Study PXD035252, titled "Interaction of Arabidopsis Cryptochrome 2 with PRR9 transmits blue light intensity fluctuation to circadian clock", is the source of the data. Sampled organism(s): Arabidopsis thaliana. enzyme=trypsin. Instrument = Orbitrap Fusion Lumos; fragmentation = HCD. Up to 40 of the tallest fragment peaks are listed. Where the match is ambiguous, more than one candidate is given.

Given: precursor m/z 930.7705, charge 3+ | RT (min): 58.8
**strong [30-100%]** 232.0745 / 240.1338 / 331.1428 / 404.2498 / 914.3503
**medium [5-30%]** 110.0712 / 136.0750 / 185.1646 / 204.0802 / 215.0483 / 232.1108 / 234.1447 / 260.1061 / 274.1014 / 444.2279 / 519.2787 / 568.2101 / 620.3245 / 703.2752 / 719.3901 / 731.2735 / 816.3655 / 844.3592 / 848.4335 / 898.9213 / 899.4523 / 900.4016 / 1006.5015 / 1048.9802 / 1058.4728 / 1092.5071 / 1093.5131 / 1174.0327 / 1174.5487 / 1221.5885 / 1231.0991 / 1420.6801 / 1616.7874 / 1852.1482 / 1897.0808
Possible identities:
1. AC(cam)VLYSDNNHPVAQQSSAEVTDGLSK: 99%
Modified residues: carbamidomethylation on C2 | Calculated mass: 2789.2926 Da | Share of listed intensity explained: 61% | Backbone bonds with an ion: 15 of 25 | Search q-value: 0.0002 | Precursor neutral mass: 2789.290 Da | Order taken from the database: A1-C2, D7-H10, P11-V12, A13-Q14, Q15-S16, S17-A18, G23-L24, S25-K26
Matched peaks: imm(H) at 110.0712; imm(Y) at 136.0750; a2 at 204.0802; b2 at 232.0745; int(C(cam)V-CO) at 232.1108; y2 at 234.1447; int(C(cam)V) at 260.1061; int(TDG) at 274.1014; b3 at 331.1428; y4 at 404.2498; b4 at 444.2279; y5 at 519.2787; y6 at 620.3245; y7 at 719.3901; y8 at 848.4335; y10 at 1006.5015; y20^2 at 1048.9802; y21^2 at 1092.5071; y22^2 at 1174.0327; y12 at 1221.5885; y14 at 1420.6801; y16 at 1616.7874